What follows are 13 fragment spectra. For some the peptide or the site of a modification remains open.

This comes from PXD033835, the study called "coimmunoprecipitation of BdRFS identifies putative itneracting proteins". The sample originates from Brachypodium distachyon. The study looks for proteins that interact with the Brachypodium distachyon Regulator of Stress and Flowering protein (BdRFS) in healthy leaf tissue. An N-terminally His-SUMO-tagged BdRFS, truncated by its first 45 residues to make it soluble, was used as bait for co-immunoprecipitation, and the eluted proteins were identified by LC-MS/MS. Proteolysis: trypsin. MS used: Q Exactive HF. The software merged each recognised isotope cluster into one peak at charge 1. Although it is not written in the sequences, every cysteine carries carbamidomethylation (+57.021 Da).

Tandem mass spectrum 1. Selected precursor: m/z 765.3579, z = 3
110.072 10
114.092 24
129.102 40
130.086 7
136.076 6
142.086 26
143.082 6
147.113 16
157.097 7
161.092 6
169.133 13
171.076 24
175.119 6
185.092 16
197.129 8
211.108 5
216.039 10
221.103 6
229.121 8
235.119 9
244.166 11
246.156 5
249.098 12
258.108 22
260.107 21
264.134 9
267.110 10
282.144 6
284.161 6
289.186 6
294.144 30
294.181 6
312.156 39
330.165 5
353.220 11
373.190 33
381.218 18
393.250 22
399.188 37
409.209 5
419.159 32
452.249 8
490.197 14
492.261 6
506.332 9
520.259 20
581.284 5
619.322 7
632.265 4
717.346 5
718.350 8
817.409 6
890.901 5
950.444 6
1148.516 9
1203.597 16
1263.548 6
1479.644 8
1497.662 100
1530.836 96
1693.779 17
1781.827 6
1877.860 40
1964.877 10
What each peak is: none
Best candidate: unassigned

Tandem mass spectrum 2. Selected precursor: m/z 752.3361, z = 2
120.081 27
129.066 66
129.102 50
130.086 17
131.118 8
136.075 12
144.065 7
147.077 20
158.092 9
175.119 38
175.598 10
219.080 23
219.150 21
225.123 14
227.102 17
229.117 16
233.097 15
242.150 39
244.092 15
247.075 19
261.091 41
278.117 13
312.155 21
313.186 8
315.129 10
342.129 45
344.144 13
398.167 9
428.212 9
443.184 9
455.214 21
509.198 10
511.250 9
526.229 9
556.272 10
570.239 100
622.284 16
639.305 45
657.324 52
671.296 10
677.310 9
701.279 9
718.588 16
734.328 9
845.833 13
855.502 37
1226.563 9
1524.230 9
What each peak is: none
Best candidate: no reliable match

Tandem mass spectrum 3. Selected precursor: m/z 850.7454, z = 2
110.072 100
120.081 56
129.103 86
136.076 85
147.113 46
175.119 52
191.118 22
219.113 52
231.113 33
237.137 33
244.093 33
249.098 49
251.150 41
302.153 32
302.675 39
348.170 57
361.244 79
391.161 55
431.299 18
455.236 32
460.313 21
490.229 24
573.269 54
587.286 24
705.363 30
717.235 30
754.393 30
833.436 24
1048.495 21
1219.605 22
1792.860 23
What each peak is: none
Best candidate: no reliable match

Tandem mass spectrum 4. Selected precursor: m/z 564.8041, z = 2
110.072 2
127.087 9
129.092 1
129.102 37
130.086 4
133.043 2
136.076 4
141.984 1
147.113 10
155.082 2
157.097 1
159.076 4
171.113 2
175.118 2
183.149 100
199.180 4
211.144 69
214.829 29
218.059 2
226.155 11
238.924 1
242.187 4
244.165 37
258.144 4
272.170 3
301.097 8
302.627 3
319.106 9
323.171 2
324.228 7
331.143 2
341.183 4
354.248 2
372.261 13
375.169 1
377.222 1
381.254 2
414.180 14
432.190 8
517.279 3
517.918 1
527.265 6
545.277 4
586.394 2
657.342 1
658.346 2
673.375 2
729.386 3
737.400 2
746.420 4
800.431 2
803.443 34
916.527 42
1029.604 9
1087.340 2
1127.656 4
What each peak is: 159.076 [b2] | 175.118 [y1] | 258.144 [b3] | 272.170 [y2] | 658.346 [y6] | 729.386 [y7] | 800.431 [y8]
Best candidate: SAVAAAVASEPR (prob. 0.55); or none of these (prob. 0.45)

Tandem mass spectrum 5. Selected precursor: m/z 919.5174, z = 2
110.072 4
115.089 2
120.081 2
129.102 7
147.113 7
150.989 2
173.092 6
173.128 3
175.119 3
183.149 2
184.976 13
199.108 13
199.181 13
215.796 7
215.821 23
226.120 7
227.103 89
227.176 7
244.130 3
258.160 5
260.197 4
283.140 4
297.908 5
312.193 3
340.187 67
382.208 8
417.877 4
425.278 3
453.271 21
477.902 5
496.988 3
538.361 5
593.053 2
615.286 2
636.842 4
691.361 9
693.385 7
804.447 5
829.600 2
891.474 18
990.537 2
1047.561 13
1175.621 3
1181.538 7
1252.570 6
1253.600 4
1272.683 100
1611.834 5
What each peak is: none
Best candidate: none found

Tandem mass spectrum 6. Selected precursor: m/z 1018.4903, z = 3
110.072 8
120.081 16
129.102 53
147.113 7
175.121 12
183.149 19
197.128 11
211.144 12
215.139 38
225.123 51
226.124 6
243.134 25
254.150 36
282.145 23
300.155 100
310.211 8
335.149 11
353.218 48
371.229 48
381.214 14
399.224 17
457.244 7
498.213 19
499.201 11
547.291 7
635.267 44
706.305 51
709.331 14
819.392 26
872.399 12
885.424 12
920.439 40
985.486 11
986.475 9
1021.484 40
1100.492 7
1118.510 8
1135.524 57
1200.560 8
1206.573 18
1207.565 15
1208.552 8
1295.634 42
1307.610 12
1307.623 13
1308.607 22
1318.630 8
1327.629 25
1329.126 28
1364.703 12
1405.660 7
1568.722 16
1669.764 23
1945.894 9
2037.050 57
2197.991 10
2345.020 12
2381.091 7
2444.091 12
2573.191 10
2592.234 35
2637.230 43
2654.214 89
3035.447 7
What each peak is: none
Best candidate: unidentified

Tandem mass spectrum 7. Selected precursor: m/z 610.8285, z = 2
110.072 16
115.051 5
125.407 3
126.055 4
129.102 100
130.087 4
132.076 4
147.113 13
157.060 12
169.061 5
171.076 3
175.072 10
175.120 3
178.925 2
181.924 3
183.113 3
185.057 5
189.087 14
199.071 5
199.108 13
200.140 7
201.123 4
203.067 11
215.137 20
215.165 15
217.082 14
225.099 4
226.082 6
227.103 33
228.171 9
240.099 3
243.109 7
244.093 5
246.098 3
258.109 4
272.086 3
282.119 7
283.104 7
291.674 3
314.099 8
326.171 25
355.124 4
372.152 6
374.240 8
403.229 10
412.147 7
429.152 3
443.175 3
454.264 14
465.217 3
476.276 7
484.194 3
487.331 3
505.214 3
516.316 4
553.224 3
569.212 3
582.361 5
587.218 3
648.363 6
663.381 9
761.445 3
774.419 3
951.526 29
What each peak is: none
Best candidate: unassigned

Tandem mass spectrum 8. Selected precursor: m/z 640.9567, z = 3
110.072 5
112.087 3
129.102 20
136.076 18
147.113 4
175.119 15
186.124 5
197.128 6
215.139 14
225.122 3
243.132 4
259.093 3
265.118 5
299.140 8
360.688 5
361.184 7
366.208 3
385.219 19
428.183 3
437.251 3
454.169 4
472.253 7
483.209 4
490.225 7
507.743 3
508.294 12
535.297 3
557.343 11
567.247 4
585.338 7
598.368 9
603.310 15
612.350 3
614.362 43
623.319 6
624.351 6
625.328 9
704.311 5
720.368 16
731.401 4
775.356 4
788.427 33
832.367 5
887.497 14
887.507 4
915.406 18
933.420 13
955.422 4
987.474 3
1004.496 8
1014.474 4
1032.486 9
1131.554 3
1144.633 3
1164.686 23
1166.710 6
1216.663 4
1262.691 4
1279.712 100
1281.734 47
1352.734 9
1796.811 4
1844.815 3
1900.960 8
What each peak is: none
Best candidate: unassigned

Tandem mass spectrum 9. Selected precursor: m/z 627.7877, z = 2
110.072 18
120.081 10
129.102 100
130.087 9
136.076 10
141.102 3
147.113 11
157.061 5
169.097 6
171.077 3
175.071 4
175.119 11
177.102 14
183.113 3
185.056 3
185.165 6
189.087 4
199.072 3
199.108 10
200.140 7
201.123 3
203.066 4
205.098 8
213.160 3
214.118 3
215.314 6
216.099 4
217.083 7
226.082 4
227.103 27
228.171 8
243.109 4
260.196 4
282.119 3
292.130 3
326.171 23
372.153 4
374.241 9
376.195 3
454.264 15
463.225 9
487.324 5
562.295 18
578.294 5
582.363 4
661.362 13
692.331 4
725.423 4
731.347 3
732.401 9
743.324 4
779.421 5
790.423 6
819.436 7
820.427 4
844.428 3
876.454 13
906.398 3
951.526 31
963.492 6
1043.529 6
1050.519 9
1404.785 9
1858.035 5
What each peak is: none
Best candidate: unassigned

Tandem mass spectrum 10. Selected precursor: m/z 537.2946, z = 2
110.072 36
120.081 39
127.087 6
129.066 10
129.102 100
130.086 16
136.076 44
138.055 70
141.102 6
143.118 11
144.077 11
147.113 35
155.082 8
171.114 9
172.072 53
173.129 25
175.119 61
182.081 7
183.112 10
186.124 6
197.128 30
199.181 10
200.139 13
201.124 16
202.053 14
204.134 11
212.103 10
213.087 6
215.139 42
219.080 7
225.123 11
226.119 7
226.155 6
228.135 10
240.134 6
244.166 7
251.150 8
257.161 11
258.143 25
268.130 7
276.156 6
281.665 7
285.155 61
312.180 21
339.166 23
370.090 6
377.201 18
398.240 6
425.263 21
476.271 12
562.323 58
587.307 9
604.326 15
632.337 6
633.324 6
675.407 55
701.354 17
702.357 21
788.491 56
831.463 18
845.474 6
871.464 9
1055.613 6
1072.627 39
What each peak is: 129.102 [y1-H2O] | 130.086 [y1-NH3] | 147.113 [y1] | 215.139 [a2] | 225.123 [b2-H2O] | 258.143 [y2-H2O] | 276.156 [y2] | 339.166 [b3-H2O] | 377.201 [y3] | 476.271 [y4] | 587.307 [y5-NH3] | 604.326 [y5] | 831.463 [y7]
Best candidate: EINLQVTEK (prob. 0.98)
Matched intensity: 25%
Organism: Brachypodium distachyon

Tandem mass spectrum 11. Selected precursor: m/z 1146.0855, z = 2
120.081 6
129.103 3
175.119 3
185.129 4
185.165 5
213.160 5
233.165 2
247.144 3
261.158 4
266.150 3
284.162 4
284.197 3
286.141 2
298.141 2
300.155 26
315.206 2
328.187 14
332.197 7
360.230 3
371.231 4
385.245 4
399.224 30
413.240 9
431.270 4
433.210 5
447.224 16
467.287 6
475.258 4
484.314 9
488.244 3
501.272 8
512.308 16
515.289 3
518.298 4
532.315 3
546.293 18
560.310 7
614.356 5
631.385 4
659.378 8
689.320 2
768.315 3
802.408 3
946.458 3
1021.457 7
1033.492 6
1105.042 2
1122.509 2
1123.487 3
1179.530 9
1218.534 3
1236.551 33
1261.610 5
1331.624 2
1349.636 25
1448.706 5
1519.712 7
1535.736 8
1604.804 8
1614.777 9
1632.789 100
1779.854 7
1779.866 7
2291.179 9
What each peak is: none
Best candidate: unidentified

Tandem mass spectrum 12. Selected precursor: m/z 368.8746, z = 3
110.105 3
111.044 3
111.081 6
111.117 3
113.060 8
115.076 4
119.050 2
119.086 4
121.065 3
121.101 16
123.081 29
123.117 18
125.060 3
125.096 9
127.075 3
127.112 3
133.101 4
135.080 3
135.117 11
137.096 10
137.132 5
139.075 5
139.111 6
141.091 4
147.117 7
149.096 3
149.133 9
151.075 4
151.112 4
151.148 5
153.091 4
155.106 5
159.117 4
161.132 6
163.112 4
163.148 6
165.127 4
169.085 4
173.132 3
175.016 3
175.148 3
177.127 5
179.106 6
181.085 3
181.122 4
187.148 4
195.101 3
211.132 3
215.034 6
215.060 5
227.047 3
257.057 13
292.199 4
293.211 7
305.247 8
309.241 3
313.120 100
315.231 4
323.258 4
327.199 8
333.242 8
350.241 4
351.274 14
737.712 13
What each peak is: none
Best candidate: unassigned

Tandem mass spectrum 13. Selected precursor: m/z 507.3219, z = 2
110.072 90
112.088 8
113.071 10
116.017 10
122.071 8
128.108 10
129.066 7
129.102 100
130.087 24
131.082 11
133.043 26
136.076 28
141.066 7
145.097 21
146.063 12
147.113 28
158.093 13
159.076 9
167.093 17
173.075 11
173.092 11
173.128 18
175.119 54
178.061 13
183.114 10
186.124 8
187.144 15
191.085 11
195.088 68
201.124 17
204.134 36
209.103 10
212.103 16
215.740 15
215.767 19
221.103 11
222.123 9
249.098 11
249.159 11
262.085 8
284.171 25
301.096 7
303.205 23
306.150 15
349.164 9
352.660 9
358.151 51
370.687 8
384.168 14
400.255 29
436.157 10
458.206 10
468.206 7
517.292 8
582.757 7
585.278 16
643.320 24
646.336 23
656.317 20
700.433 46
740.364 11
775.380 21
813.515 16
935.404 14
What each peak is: 129.102 [y1-H2O] | 130.087 [y1-NH3] | 147.113 [y1] | 173.128 [a2] | 183.114 [b2-H2O] | 201.124 [b2] | 303.205 [y3] | 400.255 [y4] | 700.433 [y7] | 813.515 [y8]
Best candidate: VTITAKPGVK (prob. 0.80); or none of these (prob. 0.20)